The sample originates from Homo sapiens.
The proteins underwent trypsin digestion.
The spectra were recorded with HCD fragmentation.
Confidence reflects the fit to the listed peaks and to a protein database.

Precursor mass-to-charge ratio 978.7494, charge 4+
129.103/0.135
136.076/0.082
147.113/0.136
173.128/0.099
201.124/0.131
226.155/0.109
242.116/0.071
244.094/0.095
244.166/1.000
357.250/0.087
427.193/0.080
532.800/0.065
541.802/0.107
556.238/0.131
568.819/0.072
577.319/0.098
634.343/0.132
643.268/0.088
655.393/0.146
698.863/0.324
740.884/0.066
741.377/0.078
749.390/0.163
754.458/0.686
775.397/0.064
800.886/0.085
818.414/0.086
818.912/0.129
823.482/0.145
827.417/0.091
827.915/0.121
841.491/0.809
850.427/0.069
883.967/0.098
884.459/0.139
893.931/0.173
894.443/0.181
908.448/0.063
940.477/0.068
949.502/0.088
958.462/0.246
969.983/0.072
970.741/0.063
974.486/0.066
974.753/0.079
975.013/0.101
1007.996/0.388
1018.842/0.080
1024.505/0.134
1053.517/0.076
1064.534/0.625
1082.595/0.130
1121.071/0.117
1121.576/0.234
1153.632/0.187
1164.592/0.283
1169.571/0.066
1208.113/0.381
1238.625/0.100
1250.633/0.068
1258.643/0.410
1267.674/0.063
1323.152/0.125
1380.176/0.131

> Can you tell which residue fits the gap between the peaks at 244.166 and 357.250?
Gap 113.084: leucine or isoleucine (L/I), residue mass 113.084.

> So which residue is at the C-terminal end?
The residue is lysine (K).

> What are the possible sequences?
VTGQRLVSPGSANETSSILVESVTRSSTETC[Carbamidomethyl]YSAIPK
Probability: 99%

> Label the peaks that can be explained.
129.103 [y1-H2O], 136.076 [imm. Y], 147.113 [y1], 173.128 [a2], 201.124 [b2], 226.155 [y2-H2O], 242.116 [int(SPG)], 244.094 [int(NE)], 244.166 [y2], 357.250 [y3], 427.193 [int(PGSAN)], 532.800 [b11-H2O^2], 541.802 [b11^2], 556.238 [int(PGSANE)], 577.319 [b12^2], 634.343 [b13^2], 655.393 [b6], 698.863 [b14^2], 749.390 [b15^2], 754.458 [b7], 800.886 [y14^2], 823.482 [b8-H2O], 827.417 [b17-H2O^2], 827.915 [b17-NH3^2], 841.491 [b8], 850.427 [y15^2], 893.931 [y16^2], 949.502 [b19^2], 958.462 [y17^2], 974.486 [p-NH3^4], 1007.996 [y18^2], 1024.505 [y29^3], 1053.517 [y30^3], 1064.534 [y19^2], 1082.595 [b11], 1121.071 [y20^2], 1121.576 [y20^2+i], 1153.632 [b12], 1164.592 [y21^2], 1208.113 [y22^2], 1258.643 [y23^2], 1267.674 [b13], 1323.152 [y24^2], 1380.176 [y25^2]

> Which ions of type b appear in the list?
b2, b6, b7, b8, b11, b12, b13, b14, b15 and b19.

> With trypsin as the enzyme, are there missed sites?
The sequence shows 2: after R5 and R25.

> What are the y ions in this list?
y1, y2, y3, y14, y15, y16, y17, y18, y19, y20, y21, y22, y23, y24, y25, y29 and y30.